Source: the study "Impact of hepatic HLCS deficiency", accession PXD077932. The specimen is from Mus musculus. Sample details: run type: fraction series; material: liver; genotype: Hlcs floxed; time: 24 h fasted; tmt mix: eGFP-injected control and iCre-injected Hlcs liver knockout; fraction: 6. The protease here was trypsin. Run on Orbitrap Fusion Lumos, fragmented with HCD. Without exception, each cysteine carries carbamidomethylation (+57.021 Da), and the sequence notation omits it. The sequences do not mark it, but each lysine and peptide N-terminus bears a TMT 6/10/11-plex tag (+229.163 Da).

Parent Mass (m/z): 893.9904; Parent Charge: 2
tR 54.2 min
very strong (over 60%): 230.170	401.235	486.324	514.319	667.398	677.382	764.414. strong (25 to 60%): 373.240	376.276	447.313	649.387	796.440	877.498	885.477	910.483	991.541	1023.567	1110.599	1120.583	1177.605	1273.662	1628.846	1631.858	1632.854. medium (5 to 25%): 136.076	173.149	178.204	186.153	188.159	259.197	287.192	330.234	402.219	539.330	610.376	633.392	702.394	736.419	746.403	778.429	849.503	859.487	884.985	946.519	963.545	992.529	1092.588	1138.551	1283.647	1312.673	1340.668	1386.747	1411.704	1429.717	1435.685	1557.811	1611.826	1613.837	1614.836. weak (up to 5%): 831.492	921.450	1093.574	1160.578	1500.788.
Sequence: GNIYSLNEGYAK
Estimated probability: 99%
Mods: only the fixed ones; Calculated mass: 1785.9667 Da; Matched intensity: 85%; Bond coverage: 11 of 11; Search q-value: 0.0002; Residues the ladder does not order: none
Assignments:
  136.08 immonium Y
  230.17 cleaved tag
  259.20 a1
  287.19 b1
  373.24 a2
  376.28 y1
  401.24 b2
  447.31 y2
  486.32 a3
  514.32 b3
  610.38 y3
  649.39 y4-H2O
  667.40 y4
  677.38 b4
  736.42 a5
  746.40 b5-H2O
  764.41 b5
  778.43 y5-H2O
  796.44 y5
  849.50 a6
  859.49 b6-H2O
  877.50 b6
  884.99 p-H2O^2
  885.48 p-NH3^2
  910.48 y6
  963.55 a7
  991.54 b7
  1023.57 y7
  1092.59 y8-H2O
  1093.57 y8-NH3
  1110.60 y8
  1120.58 b8
  1160.58 b9-NH3
  1177.61 b9
  1273.66 y9
  1312.67 a10
  1340.67 b10
  1386.75 y10
  1411.70 b11
  1500.79 y11